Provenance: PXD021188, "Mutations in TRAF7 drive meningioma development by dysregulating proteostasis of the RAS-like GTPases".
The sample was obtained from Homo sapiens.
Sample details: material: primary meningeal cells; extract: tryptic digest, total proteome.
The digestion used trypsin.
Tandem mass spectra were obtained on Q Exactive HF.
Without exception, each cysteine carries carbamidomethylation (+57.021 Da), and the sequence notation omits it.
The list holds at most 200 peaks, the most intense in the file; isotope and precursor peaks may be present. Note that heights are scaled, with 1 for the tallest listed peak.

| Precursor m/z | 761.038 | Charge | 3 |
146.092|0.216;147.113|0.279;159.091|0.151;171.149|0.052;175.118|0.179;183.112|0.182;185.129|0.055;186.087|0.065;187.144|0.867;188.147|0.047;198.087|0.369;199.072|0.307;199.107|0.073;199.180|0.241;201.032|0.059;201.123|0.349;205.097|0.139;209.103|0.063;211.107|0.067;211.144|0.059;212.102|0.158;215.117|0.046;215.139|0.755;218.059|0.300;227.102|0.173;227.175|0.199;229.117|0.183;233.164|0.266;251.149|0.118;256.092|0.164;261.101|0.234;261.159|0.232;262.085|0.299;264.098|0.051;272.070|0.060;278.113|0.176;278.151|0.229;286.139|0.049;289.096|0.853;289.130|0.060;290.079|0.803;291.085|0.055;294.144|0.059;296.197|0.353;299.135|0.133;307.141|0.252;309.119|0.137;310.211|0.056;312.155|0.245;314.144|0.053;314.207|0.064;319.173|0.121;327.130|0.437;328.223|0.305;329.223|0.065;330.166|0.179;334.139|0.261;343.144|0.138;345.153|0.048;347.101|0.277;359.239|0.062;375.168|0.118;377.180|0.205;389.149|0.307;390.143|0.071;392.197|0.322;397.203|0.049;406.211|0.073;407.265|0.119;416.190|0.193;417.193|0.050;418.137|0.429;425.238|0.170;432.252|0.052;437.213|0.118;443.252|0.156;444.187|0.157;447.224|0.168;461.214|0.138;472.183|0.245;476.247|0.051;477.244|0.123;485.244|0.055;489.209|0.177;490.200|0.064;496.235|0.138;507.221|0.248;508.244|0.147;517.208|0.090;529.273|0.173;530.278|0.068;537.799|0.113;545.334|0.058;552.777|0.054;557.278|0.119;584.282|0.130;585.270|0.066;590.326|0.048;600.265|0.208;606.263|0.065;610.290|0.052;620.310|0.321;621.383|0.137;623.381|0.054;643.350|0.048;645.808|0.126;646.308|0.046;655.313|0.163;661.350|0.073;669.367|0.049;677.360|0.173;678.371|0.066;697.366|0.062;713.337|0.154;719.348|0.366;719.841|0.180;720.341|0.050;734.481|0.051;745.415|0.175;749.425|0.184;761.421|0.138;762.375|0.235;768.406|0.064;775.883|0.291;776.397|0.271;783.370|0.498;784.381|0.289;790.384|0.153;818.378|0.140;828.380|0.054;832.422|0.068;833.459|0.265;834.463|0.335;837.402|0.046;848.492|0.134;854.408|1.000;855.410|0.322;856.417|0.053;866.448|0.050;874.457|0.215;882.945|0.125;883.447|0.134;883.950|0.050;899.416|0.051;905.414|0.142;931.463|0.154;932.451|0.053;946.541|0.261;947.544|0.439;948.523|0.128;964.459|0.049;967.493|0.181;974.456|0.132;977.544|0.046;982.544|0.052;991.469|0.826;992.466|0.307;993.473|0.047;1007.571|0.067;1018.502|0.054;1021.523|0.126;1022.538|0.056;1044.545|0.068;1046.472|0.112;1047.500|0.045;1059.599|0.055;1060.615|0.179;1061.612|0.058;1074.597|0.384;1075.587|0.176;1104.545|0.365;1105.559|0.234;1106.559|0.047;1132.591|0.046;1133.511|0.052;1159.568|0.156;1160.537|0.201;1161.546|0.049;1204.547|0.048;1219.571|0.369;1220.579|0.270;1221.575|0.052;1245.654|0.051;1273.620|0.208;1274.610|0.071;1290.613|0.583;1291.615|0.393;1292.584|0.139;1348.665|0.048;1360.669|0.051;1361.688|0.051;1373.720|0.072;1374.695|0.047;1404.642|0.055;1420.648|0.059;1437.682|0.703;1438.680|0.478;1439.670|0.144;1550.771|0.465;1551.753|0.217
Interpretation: AGCEVTILFADLHAYLDNMK (very high)
Elemental formula: C101H157N25O31S2
Matched intensity: 44%
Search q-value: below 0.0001
Observed mass: 2280.092 Da
Residues the ladder does not order: A1-C3
Fragment assignments:
mz,ion
854.408,y7
289.096,b3
991.469,y8
1437.682,y12
1290.613,y11
783.370,y6
1438.680,y12 iso1
1550.771,y13
418.137,b4
1291.615,y11 iso1
1219.571,y10
719.348,y12^2+
1104.545,y9
296.197,internal VTI-H2O
392.197,y3
855.410,y7 iso1
620.310,y5
389.149,internal CEV
992.466,y8 iso1
328.223,internal TIL
775.883,y13^2+
784.381,y6 iso1
147.113,y1
347.101,internal GCE
1220.579,y10 iso1
334.139,internal FAD
507.221,y4
312.155,internal EVT-H2O
261.101,a3
1105.559,y9 iso1
278.151,y2
874.457,y15-NH3^2+
330.166,internal EVT
489.209,y4-H2O
447.224,internal LFAD
1159.568,b11-H2O
443.252,internal EVTI
713.337,b7-H2O
496.235,y8^2+
883.447,y15^2+ iso1
974.456,y8-NH3
645.808,y11^2+
882.945,y15^2+
375.168,y3-NH3
437.213,internal ADLH
517.208,b5
390.143,a4
832.422,y14^2+
329.223,internal TIL iso1
314.207,internal VTI
490.200,y4-NH3
1420.648,y12-NH3
310.211,internal TIL-H2O
552.777,y9^2+
856.417,y7 iso2
610.290,y10^2+
1221.575,y10 iso2
883.950,y15^2+ iso2
993.473,y8 iso2
1106.559,y9 iso2
646.308,y11^2+ iso1